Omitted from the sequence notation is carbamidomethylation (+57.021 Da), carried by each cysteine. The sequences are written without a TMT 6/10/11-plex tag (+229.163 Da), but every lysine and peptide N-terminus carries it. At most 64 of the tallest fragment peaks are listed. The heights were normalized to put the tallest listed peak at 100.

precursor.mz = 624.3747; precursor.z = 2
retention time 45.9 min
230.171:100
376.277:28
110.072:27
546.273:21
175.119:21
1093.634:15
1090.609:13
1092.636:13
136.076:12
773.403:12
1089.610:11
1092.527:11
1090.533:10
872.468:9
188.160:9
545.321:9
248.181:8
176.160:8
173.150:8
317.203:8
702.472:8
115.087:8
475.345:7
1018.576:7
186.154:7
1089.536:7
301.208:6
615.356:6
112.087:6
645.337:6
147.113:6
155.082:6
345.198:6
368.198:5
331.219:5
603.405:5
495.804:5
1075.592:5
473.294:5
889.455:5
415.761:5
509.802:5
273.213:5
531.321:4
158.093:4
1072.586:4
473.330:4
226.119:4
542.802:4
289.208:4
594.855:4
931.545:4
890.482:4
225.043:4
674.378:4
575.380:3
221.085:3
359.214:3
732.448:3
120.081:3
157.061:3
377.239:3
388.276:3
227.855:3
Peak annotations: y1 (376.277) | y2 (475.345) | y3 (603.405) | y4 (702.472) | y6 (931.545) | b1 (317.203) | b3 (546.273) | b4 (645.337) | b5 (773.403) | b6 (872.468) | a1 (289.208) | cleaved tag (230.171)
Possible identities:
#1 SNDVQVK - 95%
Modified residues: only the fixed ones | Calculated mass: 1246.7287 Da | Error: +4.9 ppm | Matched intensity: 37% | Cleavages seen: 5 of 6 | Protein match: Aldehyde oxidase 1 (AOX1, Q9VF53) | Location: 766-772 | Neutral mass: 1246.735 Da | Residues whose order the peaks leave open: N2-D3

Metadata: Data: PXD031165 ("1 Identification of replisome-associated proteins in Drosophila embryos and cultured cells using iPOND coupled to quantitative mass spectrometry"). The sample comes from Drosophila melanogaster. Experimental condition: extract: iPOND streptavidin pull-down of EdU-labelled nascent chromatin; multiplexed conditions: EdU pulse and thymidine chase replicates. The digest was prepared with trypsin. Peptides were fragmented with HCD.